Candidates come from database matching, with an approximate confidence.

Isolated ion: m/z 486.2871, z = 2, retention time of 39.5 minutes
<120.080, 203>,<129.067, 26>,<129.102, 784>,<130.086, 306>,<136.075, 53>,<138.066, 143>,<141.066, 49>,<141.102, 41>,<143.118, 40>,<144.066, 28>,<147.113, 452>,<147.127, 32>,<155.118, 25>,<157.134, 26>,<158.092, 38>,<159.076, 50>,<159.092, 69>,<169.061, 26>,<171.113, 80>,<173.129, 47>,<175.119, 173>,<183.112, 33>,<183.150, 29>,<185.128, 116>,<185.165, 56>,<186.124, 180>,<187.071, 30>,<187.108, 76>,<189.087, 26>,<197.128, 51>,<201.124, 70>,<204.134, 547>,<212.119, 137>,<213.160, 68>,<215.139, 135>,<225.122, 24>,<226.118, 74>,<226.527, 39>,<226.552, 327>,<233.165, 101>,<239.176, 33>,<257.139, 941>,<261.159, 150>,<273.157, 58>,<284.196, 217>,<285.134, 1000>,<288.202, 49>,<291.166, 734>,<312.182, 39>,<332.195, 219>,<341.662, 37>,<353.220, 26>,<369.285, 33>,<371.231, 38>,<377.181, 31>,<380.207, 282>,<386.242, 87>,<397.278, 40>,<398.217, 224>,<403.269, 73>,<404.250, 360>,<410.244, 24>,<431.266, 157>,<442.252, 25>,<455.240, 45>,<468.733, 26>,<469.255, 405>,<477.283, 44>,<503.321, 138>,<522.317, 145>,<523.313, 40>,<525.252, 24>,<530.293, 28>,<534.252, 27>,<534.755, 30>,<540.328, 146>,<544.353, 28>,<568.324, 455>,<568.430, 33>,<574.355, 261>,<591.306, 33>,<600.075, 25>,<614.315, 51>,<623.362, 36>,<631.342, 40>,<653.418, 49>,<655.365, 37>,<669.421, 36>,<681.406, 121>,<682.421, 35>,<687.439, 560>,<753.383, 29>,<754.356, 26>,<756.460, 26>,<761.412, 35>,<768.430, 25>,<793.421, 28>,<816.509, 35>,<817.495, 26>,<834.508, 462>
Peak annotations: 147.113 (y1), 204.134 (y2), 291.166 (y3), 404.250 (y4), 503.321 (y5), 574.355 (y6), 687.439 (y7), 834.508 (y8), 285.134 (b2), 398.217 (b3), 469.255 (b4), 568.324 (b5), 681.406 (b6), 129.102 (y1-H2O), 130.086 (y1-NH3), 186.124 (y2-H2O), 187.108 (y2-NH3), 273.157 (y3-H2O), 386.242 (y4-H2O), 380.207 (b3-H2O), 257.139 (a2), 540.328 (a5), 477.283 (parent-H2O++), 143.118 (AV-CO internal), 157.134 (IA-CO internal), 171.113 (AV internal), 173.129 (LS-CO internal), 183.112 (LS-H2O internal), 185.128 (IA internal), 185.165 (VL-CO internal), 201.124 (LS internal), 213.160 (VL internal), 233.165 (FI-CO internal), 261.159 (FI internal), 284.196 (IAV internal), 332.195 (FIA internal), 371.231 (AVLS internal), 397.278 (IAVL internal), 431.266 (FIAV internal), 120.080 (imm(F))
Rank 1: HFIAVLSGK
Match probability: 99%
Modifications: none; Explained intensity: 77%; Bonds covered: 8 of 8; From protein: Iron-sulfur cluster carrier protein (Ferpe_0461, H9UAQ7); Location: 22-30; Observed mass: 970.560 Da; Order not shown by the fragments: none

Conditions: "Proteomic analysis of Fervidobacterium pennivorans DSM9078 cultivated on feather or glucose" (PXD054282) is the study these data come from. The analysed material came from Fervidobacterium pennivorans DSM 9078. Recorded for this sample: strain: DSM 9078; genome: CP003260. The protease here was trypsin. Recorded on Orbitrap Exploris 480.